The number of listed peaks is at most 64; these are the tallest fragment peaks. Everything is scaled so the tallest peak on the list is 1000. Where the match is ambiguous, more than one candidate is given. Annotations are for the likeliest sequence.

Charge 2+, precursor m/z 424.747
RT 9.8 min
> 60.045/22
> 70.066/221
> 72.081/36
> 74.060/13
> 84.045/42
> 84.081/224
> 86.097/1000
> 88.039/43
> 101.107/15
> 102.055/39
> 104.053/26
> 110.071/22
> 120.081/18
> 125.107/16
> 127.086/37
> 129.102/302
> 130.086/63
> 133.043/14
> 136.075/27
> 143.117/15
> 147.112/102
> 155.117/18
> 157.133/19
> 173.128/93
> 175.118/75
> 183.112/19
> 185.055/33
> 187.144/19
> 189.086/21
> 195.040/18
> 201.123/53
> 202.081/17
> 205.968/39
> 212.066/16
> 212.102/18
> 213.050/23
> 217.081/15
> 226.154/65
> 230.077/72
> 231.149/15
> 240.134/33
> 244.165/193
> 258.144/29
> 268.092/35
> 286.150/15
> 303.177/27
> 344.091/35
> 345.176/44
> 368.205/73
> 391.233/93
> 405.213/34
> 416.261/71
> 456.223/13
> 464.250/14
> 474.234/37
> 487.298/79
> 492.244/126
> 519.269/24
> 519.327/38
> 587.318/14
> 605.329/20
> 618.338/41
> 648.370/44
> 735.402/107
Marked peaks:
- y1 +K, 147.112
- y2 +P, 244.165
- y3 +F, 391.233
- y4 +K, 519.327
- y5 +Q(+0.98), 648.370
- y6 +S, 735.402
- y6 2+, 368.205
- b2 +LS, 201.123
- b5 +Q(+0.98)KF, 605.329
- y1-H2O, 129.102
- y1-NH3, 130.086
- y2-H2O, 226.154
- b2-H2O, 183.112
- b5-H2O, 587.318
- a2, 173.128
- int SQ(+0.98)-CO, 189.086
- int SQ(+0.98), 217.081
- int Q(+0.98)K, 258.144
- int SQ(+0.98)K, 345.176
- int Q(+0.98)KF, 405.213
- int SQ(+0.98)KF, 492.244
- immonium S, 60.045
- immonium P, 70.066
- immonium K-NH3, 84.081
- immonium L/I, 86.097
- immonium K, 101.107
- immonium F, 120.081
Suggested sequence: LSQ(+0.98)KFPK (confidence 99%)
Modifications: deamidation on Q3; Chemical formula: C40H65N9O11; Calculated mass: 847.4804 Da; Explained intensity: 73%; Cleavages seen: 6 of 6; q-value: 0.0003; Protein: Albumin (ALB, P02769); Position in protein: 242-248; Protein's organism: Bos taurus; Measured neutral mass: 847.479 Da

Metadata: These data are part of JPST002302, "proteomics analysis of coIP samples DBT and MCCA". Organism(s): Mus musculus. Conditions of this sample: genotype: wild type; treatment: IgG control pull-down. The proteins underwent trypsin digestion. Mass spectrometer: Q Exactive. Fragmentation method: HCD.